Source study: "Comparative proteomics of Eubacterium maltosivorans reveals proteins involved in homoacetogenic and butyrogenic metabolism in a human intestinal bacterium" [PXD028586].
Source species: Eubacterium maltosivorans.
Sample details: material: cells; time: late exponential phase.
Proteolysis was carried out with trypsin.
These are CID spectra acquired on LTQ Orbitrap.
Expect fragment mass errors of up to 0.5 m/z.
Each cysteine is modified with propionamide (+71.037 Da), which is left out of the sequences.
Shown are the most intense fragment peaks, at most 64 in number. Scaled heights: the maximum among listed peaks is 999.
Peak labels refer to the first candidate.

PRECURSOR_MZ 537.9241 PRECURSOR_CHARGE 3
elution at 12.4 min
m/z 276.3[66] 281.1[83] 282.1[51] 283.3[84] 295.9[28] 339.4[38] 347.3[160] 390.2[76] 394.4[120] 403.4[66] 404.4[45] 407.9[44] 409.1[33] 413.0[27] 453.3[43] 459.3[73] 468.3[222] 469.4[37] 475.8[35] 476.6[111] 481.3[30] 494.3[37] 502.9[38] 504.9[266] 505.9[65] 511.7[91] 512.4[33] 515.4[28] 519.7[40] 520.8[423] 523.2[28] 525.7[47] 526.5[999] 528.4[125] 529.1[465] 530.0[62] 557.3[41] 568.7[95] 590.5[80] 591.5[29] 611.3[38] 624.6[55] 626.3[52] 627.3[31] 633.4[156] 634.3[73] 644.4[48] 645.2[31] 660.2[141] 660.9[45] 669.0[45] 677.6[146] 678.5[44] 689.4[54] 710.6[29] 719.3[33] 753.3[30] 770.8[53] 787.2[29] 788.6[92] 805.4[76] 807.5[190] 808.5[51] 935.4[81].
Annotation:
ion	m/z
y2	276.3
y3	347.3
y7-H2O^2+	394.4
y7^2+	403.4
b8^2+	468.3
y4 or y8-NH3^2+	476.6
b9^2+	511.7
y9^2+	528.4
b5	557.3
b10^2+	568.7
y5	590.5
y5 iso1	591.5
b11^2+	633.4
b6	644.4
y6 or y12-NH3^2+	677.6
y7	805.4
b7	807.5
b7 iso1	808.5
b8	935.4
Best candidate: KLADESYQSNEATR, probability 0.99
Mods: none | Calculated mass: 1610.7536 Da | Mass error: -2.0 ppm | Intensity explained: 32% | Bonds covered: 8 of 13 | Protein match: MurNAc-LAA domain-containing protein (CPZ25_009740, A0A4P9C869) | Taxon: Eubacterium maltosivorans | Neutral mass: 1610.750 Da | Residues the ladder does not order: K1-E5, T13-R14